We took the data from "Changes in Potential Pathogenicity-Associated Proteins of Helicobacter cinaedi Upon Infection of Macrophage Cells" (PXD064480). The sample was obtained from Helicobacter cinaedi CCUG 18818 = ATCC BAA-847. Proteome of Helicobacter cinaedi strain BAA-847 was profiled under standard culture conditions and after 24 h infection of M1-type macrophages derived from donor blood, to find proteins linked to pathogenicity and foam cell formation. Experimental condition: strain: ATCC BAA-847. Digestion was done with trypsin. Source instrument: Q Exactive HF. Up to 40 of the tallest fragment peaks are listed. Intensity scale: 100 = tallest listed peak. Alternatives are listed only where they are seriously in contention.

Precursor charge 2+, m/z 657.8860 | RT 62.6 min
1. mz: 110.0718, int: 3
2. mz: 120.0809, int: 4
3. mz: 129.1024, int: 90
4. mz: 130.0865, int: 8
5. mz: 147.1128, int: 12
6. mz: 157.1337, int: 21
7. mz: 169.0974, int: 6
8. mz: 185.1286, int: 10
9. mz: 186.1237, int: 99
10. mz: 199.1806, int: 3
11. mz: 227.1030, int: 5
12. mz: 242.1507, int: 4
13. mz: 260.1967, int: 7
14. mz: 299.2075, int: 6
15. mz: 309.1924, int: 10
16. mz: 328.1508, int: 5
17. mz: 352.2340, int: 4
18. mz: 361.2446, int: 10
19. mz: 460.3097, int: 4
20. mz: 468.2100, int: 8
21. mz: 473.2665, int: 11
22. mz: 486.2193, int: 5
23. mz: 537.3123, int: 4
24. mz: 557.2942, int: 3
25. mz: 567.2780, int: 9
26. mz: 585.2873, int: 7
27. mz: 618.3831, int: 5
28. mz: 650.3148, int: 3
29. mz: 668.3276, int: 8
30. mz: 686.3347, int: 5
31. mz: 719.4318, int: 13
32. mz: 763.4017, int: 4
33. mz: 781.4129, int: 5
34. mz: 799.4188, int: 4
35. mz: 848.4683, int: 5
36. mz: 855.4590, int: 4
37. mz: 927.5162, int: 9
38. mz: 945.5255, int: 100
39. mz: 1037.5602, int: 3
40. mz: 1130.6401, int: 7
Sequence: ALGKPETGTVTLK
Certainty: high
Modifications: none; Explained intensity: 86%; Backbone bonds with an ion: 10 of 12; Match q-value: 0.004; Species: Helicobacter cinaedi; Cleavage: one end was not made by the enzyme; Stretches of unproven order: A1-L2, G8-T9
Explained peaks:
- y1, 147.11
- y2, 260.20
- y3, 361.24
- y4, 460.31
- y6, 618.38
- y7, 719.43
- y8, 848.47
- y9, 945.53
- y9++, 473.27
- y10++, 537.31
- y11, 1130.64
- b2, 185.13
- b3, 242.15
- b9, 855.46
- y1-H2O, 129.10
- y1-NH3, 130.09
- y9-H2O, 927.52
- b4-H2O, 352.23
- b11-H2O, 1037.56
- a2, 157.13
- GK internal, 186.12
- PE internal, 227.10
- LGK internal, 299.21
- PET internal, 328.15
- PETGT internal, 486.22
- PETGTV internal, 585.29